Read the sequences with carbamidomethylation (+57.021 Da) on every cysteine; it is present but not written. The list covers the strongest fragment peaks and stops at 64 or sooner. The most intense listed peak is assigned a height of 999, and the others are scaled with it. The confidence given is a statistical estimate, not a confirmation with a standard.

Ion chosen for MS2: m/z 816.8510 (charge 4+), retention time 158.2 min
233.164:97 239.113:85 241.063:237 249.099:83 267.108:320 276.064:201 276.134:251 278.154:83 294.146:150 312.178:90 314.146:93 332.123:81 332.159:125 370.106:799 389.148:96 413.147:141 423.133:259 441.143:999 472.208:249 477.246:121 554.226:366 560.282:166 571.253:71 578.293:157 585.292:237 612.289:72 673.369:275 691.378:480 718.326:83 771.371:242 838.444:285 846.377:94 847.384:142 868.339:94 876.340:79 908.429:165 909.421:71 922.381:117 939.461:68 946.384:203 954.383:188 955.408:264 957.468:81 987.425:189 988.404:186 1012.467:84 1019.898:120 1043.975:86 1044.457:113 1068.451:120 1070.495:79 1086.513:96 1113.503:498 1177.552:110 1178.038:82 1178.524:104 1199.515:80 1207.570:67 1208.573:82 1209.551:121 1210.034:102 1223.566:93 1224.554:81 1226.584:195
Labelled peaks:
1113.503  b9
691.378  b6
267.108  b2
838.444  b7
673.369  b6-H2O
423.133  int FCD
472.208  y3
771.371  y5
585.292  y4
1226.584  b10
954.383  y14^2
560.282  b5-H2O
908.429  y6
578.293  b5
477.246  b4
1068.451  y7
1019.898  y15^2
922.381  y14-CH4SO^2
389.148  int CDL
312.178  y2
239.113  a2
249.099  b2-H2O
1208.573  b10-H2O
876.340  y12^2
Rank 1: HEPLTIFCDLMGVDYEEM[+15.9949]CHWLCHR (confidence 0.50); alternatively HEPLTIFCDLM[+15.9949]GVDYEEMCHWLCHR (confidence 0.50)
The doubt is over which residue is modified.
From protein: Unconventional myosin-Va (Myo5a, Q99104) | Organism: Mus musculus | Neutral mass: 3263.375 Da

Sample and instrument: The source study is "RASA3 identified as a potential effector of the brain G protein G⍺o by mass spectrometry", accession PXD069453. The sample comes from Mus musculus. Conditions of this sample: material: whole brain lysate immunoprecipitate; treatment: anti-Gαo IP, GDP; dose: 100 µM nucleotide; extract: gel plug in-gel tryptic digest. The digestion used trypsin. The data come from Q Exactive Plus.